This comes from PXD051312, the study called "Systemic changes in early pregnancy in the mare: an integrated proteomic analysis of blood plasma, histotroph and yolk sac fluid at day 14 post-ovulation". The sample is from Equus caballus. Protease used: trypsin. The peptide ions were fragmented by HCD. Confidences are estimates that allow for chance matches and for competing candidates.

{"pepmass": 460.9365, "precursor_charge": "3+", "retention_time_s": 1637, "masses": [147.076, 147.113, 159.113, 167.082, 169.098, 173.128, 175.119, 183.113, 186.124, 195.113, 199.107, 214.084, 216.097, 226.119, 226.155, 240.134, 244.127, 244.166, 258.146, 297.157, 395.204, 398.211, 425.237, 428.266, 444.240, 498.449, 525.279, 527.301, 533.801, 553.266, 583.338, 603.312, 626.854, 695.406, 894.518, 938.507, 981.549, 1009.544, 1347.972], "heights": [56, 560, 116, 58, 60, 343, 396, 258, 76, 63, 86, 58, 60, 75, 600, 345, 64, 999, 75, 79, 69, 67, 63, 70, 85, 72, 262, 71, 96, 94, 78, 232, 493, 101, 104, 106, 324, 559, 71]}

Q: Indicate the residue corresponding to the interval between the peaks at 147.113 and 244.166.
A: They sit 97.053 apart, and that matches proline (P) (residue mass 97.053).

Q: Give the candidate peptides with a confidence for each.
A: KSLARPSPGTAAPK
Probability correct: 99%

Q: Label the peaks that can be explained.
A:
y1: 147.113
b2-NH3: 199.107
internal-TAA-H2O: 226.119
y2-H2O: 226.155
internal-AAP: 240.134
internal-TAA: 244.127
y2: 244.166
b11++: 533.801
y12++: 583.338
y13++: 626.854
b9: 894.518
y10: 981.549

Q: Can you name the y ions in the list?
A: y1, y2, y10, y12 and y13.

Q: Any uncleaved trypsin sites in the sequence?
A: 1; cleavage was missed after K1.

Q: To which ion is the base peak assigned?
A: m/z 244.166: y2, the last 2 residues (PK), charge 1+.